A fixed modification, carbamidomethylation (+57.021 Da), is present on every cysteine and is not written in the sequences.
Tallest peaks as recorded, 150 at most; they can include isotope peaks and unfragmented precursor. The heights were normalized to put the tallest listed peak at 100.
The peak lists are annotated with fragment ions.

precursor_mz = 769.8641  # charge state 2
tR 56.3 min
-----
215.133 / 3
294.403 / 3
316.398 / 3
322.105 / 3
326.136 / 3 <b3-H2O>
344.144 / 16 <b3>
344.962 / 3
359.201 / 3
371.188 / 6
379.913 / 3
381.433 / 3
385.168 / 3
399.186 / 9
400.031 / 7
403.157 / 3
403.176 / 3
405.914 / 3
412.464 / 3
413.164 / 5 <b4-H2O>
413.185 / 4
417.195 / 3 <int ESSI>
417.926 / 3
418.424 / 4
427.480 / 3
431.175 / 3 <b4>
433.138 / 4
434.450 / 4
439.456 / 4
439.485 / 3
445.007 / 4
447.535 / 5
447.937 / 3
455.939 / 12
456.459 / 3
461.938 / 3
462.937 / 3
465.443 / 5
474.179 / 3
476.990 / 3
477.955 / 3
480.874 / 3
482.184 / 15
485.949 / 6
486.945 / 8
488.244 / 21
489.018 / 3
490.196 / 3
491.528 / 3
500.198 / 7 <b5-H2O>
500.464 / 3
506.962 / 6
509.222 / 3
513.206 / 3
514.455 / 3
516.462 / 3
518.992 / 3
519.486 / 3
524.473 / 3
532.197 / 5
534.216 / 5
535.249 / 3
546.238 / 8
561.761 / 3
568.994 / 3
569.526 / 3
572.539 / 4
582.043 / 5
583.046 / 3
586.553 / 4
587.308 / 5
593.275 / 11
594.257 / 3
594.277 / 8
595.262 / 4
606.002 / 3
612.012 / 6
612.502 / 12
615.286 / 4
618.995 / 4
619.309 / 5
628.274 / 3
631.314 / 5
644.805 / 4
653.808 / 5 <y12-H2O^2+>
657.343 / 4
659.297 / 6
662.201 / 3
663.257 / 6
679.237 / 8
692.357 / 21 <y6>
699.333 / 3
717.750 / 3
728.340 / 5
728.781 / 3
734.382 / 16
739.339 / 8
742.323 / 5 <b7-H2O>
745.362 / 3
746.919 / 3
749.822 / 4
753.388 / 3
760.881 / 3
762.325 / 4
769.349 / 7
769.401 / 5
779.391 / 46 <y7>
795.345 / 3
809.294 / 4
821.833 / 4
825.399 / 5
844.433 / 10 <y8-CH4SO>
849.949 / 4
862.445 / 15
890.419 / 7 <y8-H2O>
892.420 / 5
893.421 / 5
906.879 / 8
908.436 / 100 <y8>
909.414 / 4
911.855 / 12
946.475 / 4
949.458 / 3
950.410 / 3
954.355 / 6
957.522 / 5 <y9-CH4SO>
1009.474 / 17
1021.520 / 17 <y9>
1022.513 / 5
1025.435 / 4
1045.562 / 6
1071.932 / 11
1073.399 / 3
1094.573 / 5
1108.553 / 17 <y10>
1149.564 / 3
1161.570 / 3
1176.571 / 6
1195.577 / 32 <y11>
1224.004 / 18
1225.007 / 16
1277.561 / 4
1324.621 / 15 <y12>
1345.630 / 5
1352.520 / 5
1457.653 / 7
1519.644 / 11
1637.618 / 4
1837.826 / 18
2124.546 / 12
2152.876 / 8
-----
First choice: DVESSIESDM[Oxidation]ALVK
Certainty: 0.99
Mods: oxidation on M10
Calculated monoisotopic mass: 1537.7182 Da
Intensity explained: 31%
Backbone bonds with an ion: 7 of 13
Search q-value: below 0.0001
Protein match: Microtubule-associated protein 4 (MAP4, P36225)
Position in protein: 291-304
Species: Bos taurus
Measured neutral mass: 1537.714 Da
Residues whose order the peaks leave open: D1-V2, D9-K14

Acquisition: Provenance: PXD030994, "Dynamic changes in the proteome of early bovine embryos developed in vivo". organism=Bos taurus. Sample details: strain: Holstein (donor dams); material: pooled embryos; setting: developed in vivo; time: 8-12 cell stage. The digest was prepared with trypsin. These spectra were measured on timsTOF Pro.